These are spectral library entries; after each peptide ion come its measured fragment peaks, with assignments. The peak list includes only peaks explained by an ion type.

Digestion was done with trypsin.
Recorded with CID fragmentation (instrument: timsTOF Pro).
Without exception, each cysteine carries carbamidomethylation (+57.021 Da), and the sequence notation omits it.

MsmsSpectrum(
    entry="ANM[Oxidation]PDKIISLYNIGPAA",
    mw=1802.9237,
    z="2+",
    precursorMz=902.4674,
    masses=np.array([258.139,315.164,428.245,478.229,525.263,542.286,631.826,705.354,736.861,786.379,899.461,986.510,1099.572,1262.637,1376.685,1489.760,1546.778,1803.921]),
    heights=np.array([15,20,19,7,10,43,7,37,11,16,43,5,13,6,35,45,27,100]),
    ann=["y3","y4","y5","internal SLYN","y6-NH3","y6","b11++","y7","b13-NH3++","b7","b8","b9","b10","b11","b12","b13","b14","p"]
)
Estimated probability: 0.90
Next best: ANMP[Oxidation]DKIISLYNIGPAA [0.05]